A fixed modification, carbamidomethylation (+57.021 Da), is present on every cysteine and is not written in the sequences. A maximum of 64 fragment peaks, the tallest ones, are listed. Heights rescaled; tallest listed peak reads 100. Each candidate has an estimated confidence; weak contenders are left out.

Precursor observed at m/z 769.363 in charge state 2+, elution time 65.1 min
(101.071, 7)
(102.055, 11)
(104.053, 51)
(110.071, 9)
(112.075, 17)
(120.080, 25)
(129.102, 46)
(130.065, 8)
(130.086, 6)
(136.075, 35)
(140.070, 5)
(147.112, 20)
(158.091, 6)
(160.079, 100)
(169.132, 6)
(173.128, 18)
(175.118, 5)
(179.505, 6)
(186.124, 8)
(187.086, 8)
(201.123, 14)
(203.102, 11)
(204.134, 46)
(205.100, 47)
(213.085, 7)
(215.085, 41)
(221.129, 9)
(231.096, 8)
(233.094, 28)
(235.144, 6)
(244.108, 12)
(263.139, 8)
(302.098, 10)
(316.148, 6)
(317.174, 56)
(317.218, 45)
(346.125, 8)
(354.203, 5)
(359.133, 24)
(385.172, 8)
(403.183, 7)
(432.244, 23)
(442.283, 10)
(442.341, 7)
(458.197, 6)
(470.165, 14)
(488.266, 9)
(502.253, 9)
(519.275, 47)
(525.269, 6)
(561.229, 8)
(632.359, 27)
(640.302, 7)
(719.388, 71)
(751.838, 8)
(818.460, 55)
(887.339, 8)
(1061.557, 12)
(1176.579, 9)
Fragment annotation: 102.055: immonium E, 104.053: immonium M, 129.102: y1-H2O+, 130.086: y1-NH3+, 147.112: y1+, 173.128: int. SL-CO, 186.124: y2-H2O+, 201.123: int. SL, 203.102: int. TE-CO, 204.134: y2+, 205.100: a2+, 213.085: int. TE-H2O, 215.085: b2-H2O+, 231.096: int. TE, 233.094: b2+, 244.108: int. GW, 302.098: int. EDG, 316.148: int. LSD, 317.218: y3+, 346.125: int. TED, 359.133: int. DGW, 403.183: int. SLSD, 432.244: y4+, 502.253: y5-NH3+, 519.275: y5+, 632.359: y6+, 719.388: y7+, 818.460: y8+, 1061.557: y10+, 1176.579: y11+
Match: MTEDGWVSLSDLGK
Probability correct: 99%
Monoisotopic mass: 1536.7130 Da | Backbone bonds with an ion: 11 of 13 | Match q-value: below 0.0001 | Stretches of unproven order: M1-T2, G5-W6

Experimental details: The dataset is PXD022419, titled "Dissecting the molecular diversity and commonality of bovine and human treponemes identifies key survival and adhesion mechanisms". Conditions of this sample: material: cell pellet. Protease used: trypsin. Mass spectrometer used: Q Exactive.